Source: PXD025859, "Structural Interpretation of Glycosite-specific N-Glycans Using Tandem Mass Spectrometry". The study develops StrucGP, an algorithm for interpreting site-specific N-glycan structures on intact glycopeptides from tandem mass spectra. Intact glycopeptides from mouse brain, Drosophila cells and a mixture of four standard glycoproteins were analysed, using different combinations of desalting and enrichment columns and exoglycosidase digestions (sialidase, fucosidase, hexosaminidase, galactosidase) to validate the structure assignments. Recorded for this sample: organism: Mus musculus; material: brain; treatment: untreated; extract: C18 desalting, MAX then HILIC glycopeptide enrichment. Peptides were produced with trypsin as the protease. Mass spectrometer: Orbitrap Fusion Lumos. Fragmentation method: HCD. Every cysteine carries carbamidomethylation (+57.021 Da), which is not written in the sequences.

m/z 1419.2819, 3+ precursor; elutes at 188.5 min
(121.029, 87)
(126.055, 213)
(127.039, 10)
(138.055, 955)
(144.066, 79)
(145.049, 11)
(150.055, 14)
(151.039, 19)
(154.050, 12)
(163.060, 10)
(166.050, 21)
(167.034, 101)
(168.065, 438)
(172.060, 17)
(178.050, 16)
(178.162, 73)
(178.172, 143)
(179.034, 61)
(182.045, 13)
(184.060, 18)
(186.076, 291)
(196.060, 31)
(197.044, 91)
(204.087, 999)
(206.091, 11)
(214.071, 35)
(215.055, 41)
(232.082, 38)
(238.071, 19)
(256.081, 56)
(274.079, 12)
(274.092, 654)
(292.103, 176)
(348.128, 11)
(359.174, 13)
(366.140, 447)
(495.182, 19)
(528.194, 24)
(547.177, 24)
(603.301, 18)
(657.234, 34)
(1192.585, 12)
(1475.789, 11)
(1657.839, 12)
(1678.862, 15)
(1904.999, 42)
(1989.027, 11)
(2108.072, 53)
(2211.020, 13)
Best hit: LMNAPLYLAEWQNITK, glycosylated (about 2351 Da of glycan, composition uncertain)
Probability correct: 0.90
Measured neutral mass: 4254.824 Da
Fragment assignments: 138.06 (HexNAc fragment); 144.07 (HexNAc fragment); 168.07 (HexNAc-2H2O); 186.08 (HexNAc-H2O); 204.09 (HexNAc); 359.17 (b3); 366.14 (HexHexNAc); 528.19 (Hex2HexNAc); 1475.79 (y12); 1657.84 (b14); 1905.00 (Y0); 2108.07 (Y1)